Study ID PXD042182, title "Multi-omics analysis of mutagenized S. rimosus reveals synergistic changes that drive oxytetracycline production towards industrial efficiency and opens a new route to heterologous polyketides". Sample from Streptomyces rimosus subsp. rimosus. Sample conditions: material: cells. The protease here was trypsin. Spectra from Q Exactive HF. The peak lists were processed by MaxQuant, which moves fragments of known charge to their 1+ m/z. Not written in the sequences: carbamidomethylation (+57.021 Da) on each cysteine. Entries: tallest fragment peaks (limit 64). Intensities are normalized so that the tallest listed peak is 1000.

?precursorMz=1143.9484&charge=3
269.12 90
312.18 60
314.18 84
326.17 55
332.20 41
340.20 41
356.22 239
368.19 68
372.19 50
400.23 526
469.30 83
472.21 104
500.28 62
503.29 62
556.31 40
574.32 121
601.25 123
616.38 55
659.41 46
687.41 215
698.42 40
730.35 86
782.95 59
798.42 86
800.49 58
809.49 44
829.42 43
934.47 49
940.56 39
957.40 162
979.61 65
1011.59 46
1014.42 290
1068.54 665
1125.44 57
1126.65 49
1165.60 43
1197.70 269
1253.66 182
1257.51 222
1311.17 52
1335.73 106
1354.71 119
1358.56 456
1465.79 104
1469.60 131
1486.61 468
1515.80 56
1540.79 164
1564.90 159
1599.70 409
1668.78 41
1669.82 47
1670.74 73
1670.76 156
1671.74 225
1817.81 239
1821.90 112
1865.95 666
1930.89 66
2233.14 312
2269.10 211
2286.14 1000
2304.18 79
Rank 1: SVAGGKPVLGLFAPGNVPVEWTGKPAAVGGTDPQR (confidence 90%)
PTMs: none
Monoisotopic mass: 3428.8205 Da
Precursor error: +0.8 ppm
Explained intensity: 50%
Protein: Alkaline phosphatase (phoA2, A0ABY3Z2N8)
Observed mass: 3428.823 Da
Fragment assignments: 400.23 [y3]; 730.35 [y7]; 829.42 [y8]; 1068.54 [y11]; 1253.66 [y13]; 1354.71 [y14]; 1540.79 [y15]; 1669.82 [y16]; 1865.95 [y18]; 2233.14 [y22]; 2304.18 [y23]; 1311.17 [y26(2+)]; 372.19 [b5]; 500.28 [b6]; 809.49 [b9]; 979.61 [b11]; 1126.65 [b12]; 1197.70 [b13]; 1564.90 [b17]; 782.95 [b17(2+)]; 1515.80 [b32(2+)]; 2286.14 [y23-H2O]; 340.20 [b8-NH3(2+)]; 269.12 [PGN internal]; 314.18 [AGGK internal]; 326.17 [PVE internal]; 332.20 [LFA internal]; 368.19 [PGNV internal]